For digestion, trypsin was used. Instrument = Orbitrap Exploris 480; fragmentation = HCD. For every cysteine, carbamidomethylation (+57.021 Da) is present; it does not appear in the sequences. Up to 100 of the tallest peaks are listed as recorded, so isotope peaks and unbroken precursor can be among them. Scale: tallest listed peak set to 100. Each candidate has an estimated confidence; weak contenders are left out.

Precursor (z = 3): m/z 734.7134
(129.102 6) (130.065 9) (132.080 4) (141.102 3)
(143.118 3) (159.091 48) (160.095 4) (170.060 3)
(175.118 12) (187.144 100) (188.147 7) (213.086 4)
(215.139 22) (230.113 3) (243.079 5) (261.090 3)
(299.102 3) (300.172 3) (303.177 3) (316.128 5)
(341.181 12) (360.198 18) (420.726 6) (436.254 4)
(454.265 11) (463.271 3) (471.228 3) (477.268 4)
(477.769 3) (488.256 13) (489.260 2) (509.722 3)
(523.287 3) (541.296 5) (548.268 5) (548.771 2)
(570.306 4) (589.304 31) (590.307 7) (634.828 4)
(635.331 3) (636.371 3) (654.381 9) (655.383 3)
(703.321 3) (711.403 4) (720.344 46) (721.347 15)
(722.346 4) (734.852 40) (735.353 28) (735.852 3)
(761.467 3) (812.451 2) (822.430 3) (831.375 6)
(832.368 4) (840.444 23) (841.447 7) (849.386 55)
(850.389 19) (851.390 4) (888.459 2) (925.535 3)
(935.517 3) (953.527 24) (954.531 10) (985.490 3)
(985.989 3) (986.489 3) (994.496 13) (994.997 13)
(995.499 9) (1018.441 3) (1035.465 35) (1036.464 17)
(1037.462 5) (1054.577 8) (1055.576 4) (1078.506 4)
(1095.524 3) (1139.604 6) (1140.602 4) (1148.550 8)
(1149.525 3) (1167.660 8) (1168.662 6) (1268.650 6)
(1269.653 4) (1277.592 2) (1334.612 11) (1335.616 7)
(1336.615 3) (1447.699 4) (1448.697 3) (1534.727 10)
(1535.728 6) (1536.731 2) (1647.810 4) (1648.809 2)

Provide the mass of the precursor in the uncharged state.
2201.118 Da, i.e. (m/z − 1.00728) × 3.

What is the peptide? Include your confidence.
TLPDKLSLGELWEMTQGQR
Posterior probability: 0.99
Other possibilities: none in contention

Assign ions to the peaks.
[(159.091, "immonium W"), (160.095, "immonium W iso1"), (175.118, "y1"), (187.144, "a2"), (188.147, "a2 iso1"), (213.086, "int PD"), (215.139, "b2"), (230.113, "int TQ"), (243.079, "int EM-H2O"), (261.090, "int EM"), (300.172, "int LW"), (303.177, "y2"), (316.128, "int WE"), (341.181, "int PDK"), (360.198, "y3"), (454.265, "b9-H2O²⁺"), (463.271, "b9²⁺"), (471.228, "y4-NH3"), (488.256, "y4"), (489.260, "y4 iso1"), (509.722, "y8-NH3²⁺"), (541.296, "int PDKLS"), (589.304, "y5"), (590.307, "y5 iso1"), (654.381, "int PDKLSL"), (655.383, "int PDKLSL iso1"), (703.321, "y6-NH3"), (720.344, "y6"), (721.347, "y6 iso1"), (722.346, "y6 iso2"), (831.375, "y7-H2O"), (832.368, "y7-NH3"), (849.386, "y7"), (850.389, "y7 iso1"), (851.390, "y7 iso2"), (888.459, "y15²⁺"), (925.535, "b9"), (985.490, "y17-H2O²⁺"), (985.989, "y17-H2O²⁺ iso1"), (986.489, "y17-H2O²⁺ iso2"), (994.496, "y17²⁺"), (994.997, "y17²⁺ iso1"), (995.499, "y17²⁺ iso2"), (1018.441, "y8-NH3"), (1035.465, "y8"), (1036.464, "y8 iso1"), (1037.462, "y8 iso2"), (1054.577, "b10"), (1055.576, "b10 iso1"), (1148.550, "y9"), (1167.660, "b11"), (1168.662, "b11 iso1"), (1277.592, "y10"), (1334.612, "y11"), (1335.616, "y11 iso1"), (1336.615, "y11 iso2"), (1447.699, "y12"), (1448.697, "y12 iso1"), (1534.727, "y13"), (1535.728, "y13 iso1"), (1536.731, "y13 iso2"), (1647.810, "y14"), (1648.809, "y14 iso1")]

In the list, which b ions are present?
b2, b9, b10 and b11.

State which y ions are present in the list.
y1, y2, y3, y4, y5, y6, y7, y8, y9, y10, y11, y12, y13, y14, y15 and y17.